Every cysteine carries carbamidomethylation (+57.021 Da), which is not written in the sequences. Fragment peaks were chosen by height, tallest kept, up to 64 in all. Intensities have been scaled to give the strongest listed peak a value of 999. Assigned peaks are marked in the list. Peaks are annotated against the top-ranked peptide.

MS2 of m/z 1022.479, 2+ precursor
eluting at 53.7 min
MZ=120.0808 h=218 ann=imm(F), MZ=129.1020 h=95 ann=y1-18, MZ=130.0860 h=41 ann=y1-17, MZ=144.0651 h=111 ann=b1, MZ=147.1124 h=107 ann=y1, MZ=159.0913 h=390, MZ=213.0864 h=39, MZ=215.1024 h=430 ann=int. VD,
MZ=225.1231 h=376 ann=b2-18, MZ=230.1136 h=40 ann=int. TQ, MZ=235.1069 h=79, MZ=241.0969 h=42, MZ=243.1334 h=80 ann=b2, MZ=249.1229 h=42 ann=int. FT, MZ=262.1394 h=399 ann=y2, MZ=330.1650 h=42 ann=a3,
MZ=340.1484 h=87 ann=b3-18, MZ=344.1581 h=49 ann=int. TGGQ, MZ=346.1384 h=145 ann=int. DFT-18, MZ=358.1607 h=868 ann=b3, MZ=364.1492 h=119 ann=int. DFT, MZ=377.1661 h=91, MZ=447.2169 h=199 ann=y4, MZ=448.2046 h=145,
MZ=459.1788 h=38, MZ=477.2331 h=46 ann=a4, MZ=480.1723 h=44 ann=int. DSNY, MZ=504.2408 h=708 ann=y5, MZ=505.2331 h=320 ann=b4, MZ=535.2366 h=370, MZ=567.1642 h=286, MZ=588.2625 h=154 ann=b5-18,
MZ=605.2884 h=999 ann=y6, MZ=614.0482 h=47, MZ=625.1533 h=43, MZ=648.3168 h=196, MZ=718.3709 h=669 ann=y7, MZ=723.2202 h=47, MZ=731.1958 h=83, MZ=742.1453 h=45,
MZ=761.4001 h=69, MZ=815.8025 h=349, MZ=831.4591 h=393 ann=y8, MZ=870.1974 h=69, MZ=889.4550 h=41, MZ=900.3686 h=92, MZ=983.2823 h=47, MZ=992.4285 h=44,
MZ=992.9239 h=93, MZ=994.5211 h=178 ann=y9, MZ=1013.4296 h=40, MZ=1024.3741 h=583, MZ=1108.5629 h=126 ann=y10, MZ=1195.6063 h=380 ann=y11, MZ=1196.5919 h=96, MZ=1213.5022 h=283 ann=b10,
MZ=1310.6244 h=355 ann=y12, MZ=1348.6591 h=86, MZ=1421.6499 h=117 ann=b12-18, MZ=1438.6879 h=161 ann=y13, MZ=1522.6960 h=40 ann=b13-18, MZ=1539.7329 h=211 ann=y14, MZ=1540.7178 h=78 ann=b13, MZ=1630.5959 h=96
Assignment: (ac)-TVDFTQDSNYLLTGGQDK (99%)
Modified residues: acetylation on the N-terminus
Molecular formula: C88H134N22O34
Monoisotopic mass: 2042.9433 Da
Backbone bonds with an ion: 16 of 17
Protein match: Serine-threonine kinase receptor-associated protein (STRAP, Q9Y3F4)
Position in protein: 105-122
Neutral mass: 2042.943 Da
Order taken from the database: G15-Q16

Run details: Sample organism: Homo sapiens. Proteins were proteolysed with trypsin. Fragmentation was carried out by HCD.